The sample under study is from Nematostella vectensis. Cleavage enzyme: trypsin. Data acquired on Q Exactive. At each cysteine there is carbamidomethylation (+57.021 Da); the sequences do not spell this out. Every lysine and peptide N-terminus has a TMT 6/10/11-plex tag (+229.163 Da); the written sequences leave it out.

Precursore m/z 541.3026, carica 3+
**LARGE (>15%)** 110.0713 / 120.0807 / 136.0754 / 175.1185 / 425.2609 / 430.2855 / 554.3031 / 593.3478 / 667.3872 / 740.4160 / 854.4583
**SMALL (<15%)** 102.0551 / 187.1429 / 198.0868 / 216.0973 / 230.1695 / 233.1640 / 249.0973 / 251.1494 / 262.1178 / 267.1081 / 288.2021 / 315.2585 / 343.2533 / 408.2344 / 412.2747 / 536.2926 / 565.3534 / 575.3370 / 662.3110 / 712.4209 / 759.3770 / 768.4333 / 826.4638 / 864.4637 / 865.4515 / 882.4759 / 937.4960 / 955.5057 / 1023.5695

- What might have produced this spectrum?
  1) LSYFNTLEHLR (secure)

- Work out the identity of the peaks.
  175.1185 is y1, 288.2021 is y2, 425.2609 is y3, 554.3031 is y4, 667.3872 is y5, 768.4333 is y6, 882.4759 is y7, 343.2533 is b1, 430.2855 is b2, 593.3478 is b3, 740.4160 is b4, 854.4583 is b5, 955.5057 is b6, 408.2344 is y3-NH3, 536.2926 is y4-H2O, 864.4637 is y7-H2O, 865.4515 is y7-NH3, 412.2747 is b2-H2O, 575.3370 is b3-H2O, 937.4960 is b6-H2O, 315.2585 is a1, 565.3534 is a3, 712.4209 is a4, 826.4638 is a5, 198.0868 is NT-H2O internal, 216.0973 is NT internal, 249.0973 is EH-H2O internal, 251.1494 is HL internal, 262.1178 is FN internal, 267.1081 is EH internal, 102.0551 is immonium E, 110.0713 is immonium H, 120.0807 is immonium F, 136.0754 is immonium Y, 230.1695 is intact tag

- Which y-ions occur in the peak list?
  y1, y2, y3, y4, y5, y6 and y7.

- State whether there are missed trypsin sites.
  Missed sites: 0.